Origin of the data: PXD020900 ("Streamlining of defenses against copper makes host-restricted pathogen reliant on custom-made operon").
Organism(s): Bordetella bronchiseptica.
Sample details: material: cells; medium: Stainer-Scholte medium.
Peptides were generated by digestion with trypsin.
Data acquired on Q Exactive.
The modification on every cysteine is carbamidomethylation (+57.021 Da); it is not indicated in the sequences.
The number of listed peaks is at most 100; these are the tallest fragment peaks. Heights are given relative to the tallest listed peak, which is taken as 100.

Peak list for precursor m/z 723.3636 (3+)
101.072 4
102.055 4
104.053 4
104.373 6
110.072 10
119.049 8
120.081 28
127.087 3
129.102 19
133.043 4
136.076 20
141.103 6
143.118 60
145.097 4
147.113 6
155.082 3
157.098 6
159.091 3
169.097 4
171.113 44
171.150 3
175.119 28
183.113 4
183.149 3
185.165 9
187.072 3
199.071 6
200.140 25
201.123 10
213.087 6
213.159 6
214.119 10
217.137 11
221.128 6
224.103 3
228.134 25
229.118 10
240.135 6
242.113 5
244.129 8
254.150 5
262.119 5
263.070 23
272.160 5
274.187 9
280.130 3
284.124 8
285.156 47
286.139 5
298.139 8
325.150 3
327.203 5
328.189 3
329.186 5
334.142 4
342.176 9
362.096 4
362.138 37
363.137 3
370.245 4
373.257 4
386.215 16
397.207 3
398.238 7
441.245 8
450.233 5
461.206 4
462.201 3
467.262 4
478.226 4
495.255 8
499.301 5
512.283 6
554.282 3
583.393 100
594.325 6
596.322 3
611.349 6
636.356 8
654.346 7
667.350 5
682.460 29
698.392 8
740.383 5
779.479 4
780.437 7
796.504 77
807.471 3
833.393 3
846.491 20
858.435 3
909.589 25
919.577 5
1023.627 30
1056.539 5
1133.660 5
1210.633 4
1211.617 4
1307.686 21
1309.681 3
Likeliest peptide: M(+15.99)DVVEVATPGGSYPIHIGPGR
Estimated confidence: near certain
Modified residues: oxidation on M1; Formula: C95H150N26O30S; Calculated monoisotopic mass: 2167.0732 Da; Error: -1.9 ppm; Intensity explained: 22%; Backbone bonds with an ion: 11 of 20; Organism: Bordetella bronchiseptica; Neutral mass: 2167.069 Da
Fragment ions: [(362.138, "b3+"), (175.119, "y1+"), (263.070, "b2+"), (1307.686, "y13+"), (136.076, "immonium Y"), (846.491, "y8+"), (386.215, "y4+"), (110.072, "immonium H"), (298.139, "b3-CH4SO+"), (636.356, "y6+"), (654.346, "y13++"), (199.071, "b2-CH4SO+"), (740.383, "y15++"), (499.301, "y5+"), (461.206, "b4+"), (1210.633, "y12+"), (334.142, "a3+"), (104.053, "immonium M"), (102.055, "immonium E"), (397.207, "b4-CH4SO+")]